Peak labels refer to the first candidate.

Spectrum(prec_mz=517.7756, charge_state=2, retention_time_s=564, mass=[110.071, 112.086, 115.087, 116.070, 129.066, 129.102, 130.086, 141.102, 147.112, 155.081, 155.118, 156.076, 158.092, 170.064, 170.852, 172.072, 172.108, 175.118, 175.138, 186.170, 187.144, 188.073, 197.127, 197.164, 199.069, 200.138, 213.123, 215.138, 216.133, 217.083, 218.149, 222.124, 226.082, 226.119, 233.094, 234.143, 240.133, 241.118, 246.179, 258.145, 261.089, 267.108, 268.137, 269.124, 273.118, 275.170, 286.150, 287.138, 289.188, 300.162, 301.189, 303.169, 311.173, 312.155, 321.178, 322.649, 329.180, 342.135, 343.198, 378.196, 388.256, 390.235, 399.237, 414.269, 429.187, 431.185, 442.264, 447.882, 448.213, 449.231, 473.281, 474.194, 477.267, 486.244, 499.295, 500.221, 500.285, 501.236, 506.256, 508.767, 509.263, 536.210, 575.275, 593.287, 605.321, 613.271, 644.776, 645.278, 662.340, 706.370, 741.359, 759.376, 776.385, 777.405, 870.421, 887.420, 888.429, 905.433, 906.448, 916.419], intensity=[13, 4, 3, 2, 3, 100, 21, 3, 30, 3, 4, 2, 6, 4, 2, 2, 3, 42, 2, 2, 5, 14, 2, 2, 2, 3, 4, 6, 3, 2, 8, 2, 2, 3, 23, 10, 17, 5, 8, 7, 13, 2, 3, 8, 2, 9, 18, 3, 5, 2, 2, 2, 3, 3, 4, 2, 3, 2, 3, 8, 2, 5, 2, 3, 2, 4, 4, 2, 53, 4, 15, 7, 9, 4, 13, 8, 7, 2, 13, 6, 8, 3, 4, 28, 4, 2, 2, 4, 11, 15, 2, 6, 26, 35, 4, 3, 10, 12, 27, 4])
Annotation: y1 at 147.112 | y2 at 234.143 | y3 at 321.178 | y4 at 378.196 | y5 at 449.231 | y6 at 506.256 | y7 at 593.287 | y8 at 706.370 | y9 at 777.405 | y10 at 906.448 | b2 at 258.145 | b3 at 329.180 | b4 at 442.264 | b10 at 888.429 | y1-H2O at 129.102 | y1-NH3 at 130.086 | y2-H2O at 216.133 | y7-H2O at 575.275 | b2-H2O at 240.133 | b2-NH3 at 241.118 | b3-H2O at 311.173 | b3-NH3 at 312.155 | b10-H2O at 870.421 | a3 at 301.189 | a4 at 414.269 | precursor-H2O^2 at 508.767 | precursor-NH3^2 at 509.263 | internal-SGAG at 273.118
Rank 1: KEALSGAGSSK
Confidence in the match: secure, 99%
PTMs: none; Theoretical neutral mass: 1033.5404 Da; Precursor error: -3.6 ppm; Matched intensity: 45%; Protein match: Chromodomain-helicase-DNA-binding protein 1 (CHD1, O14646); Position in protein: 1320-1330; Species: Homo sapiens; Observed mass: 1033.537 Da; Residues the ladder does not order: none
Likely co-fragmented peptide: MENGQSTAAK, charge 2, m/z 518.74; its peaks: y2 at 218.149 | b2 at 261.089 | y3 at 289.188 | y4 at 390.235 | y5 at 477.267 | y6 at 605.321 | y7 at 662.340 | y8 at 776.385 | y9 at 905.433

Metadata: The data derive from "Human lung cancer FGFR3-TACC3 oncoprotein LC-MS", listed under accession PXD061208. This sample is of Homo sapiens origin. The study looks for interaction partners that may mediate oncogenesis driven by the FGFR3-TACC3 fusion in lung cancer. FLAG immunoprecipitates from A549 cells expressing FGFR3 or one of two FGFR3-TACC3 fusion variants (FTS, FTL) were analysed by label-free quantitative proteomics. Recorded for this sample: strain: A549; material: cell lysate immunoprecipitate; genotype: FGFR3 overexpression; extract: anti-FLAG immunoprecipitation. Digested with trypsin. Fragment spectra were generated by HCD and measured on Orbitrap Exploris 480.